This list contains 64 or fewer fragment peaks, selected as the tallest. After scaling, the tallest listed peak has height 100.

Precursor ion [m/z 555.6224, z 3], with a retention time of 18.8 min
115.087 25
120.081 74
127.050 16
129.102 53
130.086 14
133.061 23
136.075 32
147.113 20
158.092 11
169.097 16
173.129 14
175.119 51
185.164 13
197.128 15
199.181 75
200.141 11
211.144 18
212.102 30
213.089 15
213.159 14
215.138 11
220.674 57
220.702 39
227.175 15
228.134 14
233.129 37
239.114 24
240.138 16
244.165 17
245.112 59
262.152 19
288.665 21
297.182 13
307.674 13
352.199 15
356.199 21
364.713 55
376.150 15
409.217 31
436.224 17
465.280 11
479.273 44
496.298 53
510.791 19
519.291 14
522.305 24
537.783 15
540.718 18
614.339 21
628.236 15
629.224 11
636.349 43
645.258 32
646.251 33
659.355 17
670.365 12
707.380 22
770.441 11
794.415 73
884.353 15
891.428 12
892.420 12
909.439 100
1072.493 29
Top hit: RKPNPYDSANIFSR [99%]
Molecular formula: C73H113N23O22; Precursor mass error: +1.4 ppm; Matched intensity: 45%; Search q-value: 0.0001; Measured neutral mass: 1663.845 Da; Order not fixed by the main ion series: R1-N4
What each peak is: imm(F) 120.081, imm(Y) 136.075, y1-NH3 158.092, y1 175.119, int(NI-CO) 200.141, int(PN) 212.102, int(NI) 228.134, b4-NH3++ 240.138, y2 262.152, b5-NH3++ 288.665, b5++ 297.182, int(PYD) 376.150, y3 409.217, b7++ 436.224, b4-NH3 479.273, b4 496.298, y4 522.305, y5 636.349, y6 707.380, y7 794.415, y8-H2O 891.428, y8-NH3 892.420, y8 909.439, y9 1072.493

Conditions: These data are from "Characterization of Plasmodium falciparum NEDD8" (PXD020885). Organism(s): Saccharomyces cerevisiae. Experimental condition: strain: BY4741; material: anti-HA immunoprecipitate of cell lysate; genotype: wild type; treatment: anti-HA immunoprecipitation; medium: YPD; extract: in-gel tryptic digest. Proteins were proteolysed with trypsin. Acquisition details: instrument Q Exactive HF, fragmentation HCD.